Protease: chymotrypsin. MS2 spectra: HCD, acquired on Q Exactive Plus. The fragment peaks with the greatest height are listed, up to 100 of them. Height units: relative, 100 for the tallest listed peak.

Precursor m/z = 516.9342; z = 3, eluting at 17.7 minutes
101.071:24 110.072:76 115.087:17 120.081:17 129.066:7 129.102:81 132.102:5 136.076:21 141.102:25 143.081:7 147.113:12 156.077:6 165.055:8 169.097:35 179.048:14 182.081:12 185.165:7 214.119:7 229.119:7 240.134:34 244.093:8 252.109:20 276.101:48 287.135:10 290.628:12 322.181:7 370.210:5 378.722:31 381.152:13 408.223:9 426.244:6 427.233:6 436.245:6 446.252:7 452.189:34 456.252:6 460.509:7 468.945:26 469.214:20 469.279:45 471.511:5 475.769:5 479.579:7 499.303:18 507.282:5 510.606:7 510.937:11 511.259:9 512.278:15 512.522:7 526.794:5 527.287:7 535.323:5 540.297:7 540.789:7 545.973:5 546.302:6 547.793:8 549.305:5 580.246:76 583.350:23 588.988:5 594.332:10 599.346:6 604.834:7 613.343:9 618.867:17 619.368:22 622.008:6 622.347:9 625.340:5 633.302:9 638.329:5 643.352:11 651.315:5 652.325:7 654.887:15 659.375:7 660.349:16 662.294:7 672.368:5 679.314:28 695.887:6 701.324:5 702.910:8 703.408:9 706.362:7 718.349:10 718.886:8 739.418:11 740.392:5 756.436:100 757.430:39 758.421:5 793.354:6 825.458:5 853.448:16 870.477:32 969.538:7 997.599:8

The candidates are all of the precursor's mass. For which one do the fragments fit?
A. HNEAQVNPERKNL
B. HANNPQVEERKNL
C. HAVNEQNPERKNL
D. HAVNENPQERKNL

Best fit: A

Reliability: secure
Assignments: [(101.071, "immonium Q"), (110.072, "immonium H"), (132.102, "y1"), (229.119, "y2-NH3"), (252.109, "b2"), (290.628, "b5^2"), (370.210, "y6-NH3^2"), (378.722, "y6^2"), (381.152, "b3"), (427.233, "y7-NH3^2"), (452.189, "b4"), (510.937, "precursor-H2O^3"), (511.259, "precursor-NH3^3"), (540.297, "y9-H2O^2"), (540.789, "y9-NH3^2"), (549.305, "y9^2"), (580.246, "b5"), (625.340, "int PERKN"), (651.315, "a6"), (652.325, "b11^2"), (659.375, "y5"), (662.294, "b6-NH3"), (679.314, "b6"), (706.362, "y12^2"), (739.418, "y6-NH3"), (756.436, "y6"), (793.354, "b7"), (853.448, "y7-NH3"), (870.477, "y7"), (969.538, "y8")]